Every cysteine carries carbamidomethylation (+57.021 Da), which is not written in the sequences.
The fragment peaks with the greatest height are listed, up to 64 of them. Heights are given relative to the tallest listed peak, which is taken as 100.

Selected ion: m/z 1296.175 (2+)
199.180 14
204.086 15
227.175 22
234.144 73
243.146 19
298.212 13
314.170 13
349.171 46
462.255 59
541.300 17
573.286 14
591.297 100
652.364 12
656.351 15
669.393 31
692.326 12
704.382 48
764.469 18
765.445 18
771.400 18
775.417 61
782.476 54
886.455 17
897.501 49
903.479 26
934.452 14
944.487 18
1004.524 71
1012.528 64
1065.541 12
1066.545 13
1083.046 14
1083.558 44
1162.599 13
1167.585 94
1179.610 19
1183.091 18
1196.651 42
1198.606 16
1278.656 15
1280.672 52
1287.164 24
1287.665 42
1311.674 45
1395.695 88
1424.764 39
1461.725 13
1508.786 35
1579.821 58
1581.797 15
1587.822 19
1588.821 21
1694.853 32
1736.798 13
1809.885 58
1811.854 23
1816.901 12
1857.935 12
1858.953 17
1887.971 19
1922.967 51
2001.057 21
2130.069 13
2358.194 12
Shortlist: {"LLAENKLDDAIDIYTQAIEIDSK": "near certain, 99%"}
Formula: C114H187N27O41
Theoretical neutral mass: 2590.3378 Da
From protein: Stress-induced-phosphoprotein 1 (100119701, A0A7M7G5E0)
Position in protein: 14-36
Protein's organism: Nasonia vitripennis
Neutral mass: 2590.335 Da
Fragment ions:
m/z 199.180: a2
m/z 227.175: b2
m/z 234.144: y2
m/z 243.146: int(NK)
m/z 298.212: b3
m/z 314.170: int(LAE)
m/z 349.171: y3
m/z 462.255: y4
m/z 541.300: b5
m/z 573.286: y5-H2O
m/z 591.297: y5
m/z 652.364: b6-NH3
m/z 656.351: b12++
m/z 669.393: b6
m/z 704.382: y6
m/z 764.469: b7-H2O
m/z 765.445: b7-NH3
m/z 775.417: y7
m/z 782.476: b7
m/z 886.455: y8-NH3
m/z 897.501: b8
m/z 903.479: y8
m/z 944.487: b17++
m/z 1004.524: y9
m/z 1012.528: b9
m/z 1065.541: b19++
m/z 1066.545: b10-NH3
m/z 1083.046: y19++
m/z 1083.558: b10
m/z 1167.585: y10
m/z 1179.610: b21++
m/z 1183.091: y21++
m/z 1196.651: b11
m/z 1280.672: y11
m/z 1287.164: precursor-H2O++
m/z 1287.665: precursor-NH3++
m/z 1311.674: b12
m/z 1395.695: y12
m/z 1424.764: b13
m/z 1508.786: y13
m/z 1579.821: y14
m/z 1587.822: b14
m/z 1588.821: b14 isotope
m/z 1694.853: y15
m/z 1809.885: y16
m/z 1887.971: b17
m/z 1922.967: y17
m/z 2001.057: b18
m/z 2130.069: b19
m/z 2358.194: b21

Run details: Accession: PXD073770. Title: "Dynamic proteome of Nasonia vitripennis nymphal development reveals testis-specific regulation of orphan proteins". In terms of species, the sample is from Nasonia vitripennis. Digestion: trypsin. Note that the instrument was Q Exactive HF.